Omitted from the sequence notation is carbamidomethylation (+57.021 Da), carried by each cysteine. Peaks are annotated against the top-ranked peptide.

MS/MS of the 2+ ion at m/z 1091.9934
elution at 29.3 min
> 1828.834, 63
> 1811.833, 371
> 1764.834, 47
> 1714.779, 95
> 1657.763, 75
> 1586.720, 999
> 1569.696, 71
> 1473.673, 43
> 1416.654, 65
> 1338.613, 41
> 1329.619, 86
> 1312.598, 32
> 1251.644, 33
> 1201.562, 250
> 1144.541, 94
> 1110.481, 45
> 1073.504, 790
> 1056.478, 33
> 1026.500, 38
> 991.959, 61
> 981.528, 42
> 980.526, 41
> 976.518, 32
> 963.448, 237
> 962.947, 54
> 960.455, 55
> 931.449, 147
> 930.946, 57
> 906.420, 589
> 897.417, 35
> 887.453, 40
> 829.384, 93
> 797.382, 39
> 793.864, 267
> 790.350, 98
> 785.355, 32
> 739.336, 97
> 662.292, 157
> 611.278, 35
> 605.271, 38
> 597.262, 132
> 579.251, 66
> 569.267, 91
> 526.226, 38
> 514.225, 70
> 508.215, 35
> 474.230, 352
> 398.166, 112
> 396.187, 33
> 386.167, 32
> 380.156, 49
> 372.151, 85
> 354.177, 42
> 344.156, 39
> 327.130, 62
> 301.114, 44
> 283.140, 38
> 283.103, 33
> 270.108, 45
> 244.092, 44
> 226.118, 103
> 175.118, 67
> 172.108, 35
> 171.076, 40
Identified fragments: 175.118 [y1 +R] | 474.230 [y4 +P[Oxidation]GE] | 605.271 [y5 +M] | 662.292 [y6 +G] | 790.350 [y7 +Q] | 960.455 [y9 +GL] | 1073.504 [y10 +P[Oxidation]] | 1144.541 [y11 +A] | 1201.562 [y12 +G] | 1329.619 [y13 +Q] | 1416.654 [y14 +S] | 1473.673 [y15 +G] | 1586.720 [y16 +P[Oxidation]] | 793.864 [y16++] | 1657.763 [y17 +A] | 829.384 [y17++] | 1714.779 [y18 +G] | 1811.833 [y19 +P] | 906.420 [y19++] | 244.092 [b3 +GDA] | 301.114 [b4 +G] | 372.151 [b5 +A] | 526.226 [b7 +PG] | 597.262 [b8 +A] | 1110.481 [b14] | 344.156 [y3-NH3] | 1056.478 [y10-NH3] | 1312.598 [y13-NH3] | 1569.696 [y16-NH3] | 785.355 [y16-NH3++] | 897.417 [y19-H2O++] | 283.103 [b4-H2O] | 508.215 [b7-H2O] | 579.251 [b8-H2O] | 569.267 [a8] | 171.076 [internal P[Oxidation]G] | 226.118 [internal GAP] | 283.140 [internal GAPG] | 386.167 [internal P[Oxidation]GSQ] | 396.187 [internal PGAP[Oxidation]G] | 514.225 [internal P[Oxidation]GSQGA]
Peptide call: GDAGAPGAP[Oxidation]GSQGAP[Oxidation]GLQGMP[Oxidation]GER
ID confidence: moderate

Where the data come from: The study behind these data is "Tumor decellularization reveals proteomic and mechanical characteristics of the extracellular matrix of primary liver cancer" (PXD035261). Organism: Homo sapiens. The digesting enzyme was trypsin. The instrument in this experiment was Orbitrap Fusion Lumos; ions were fragmented by HCD.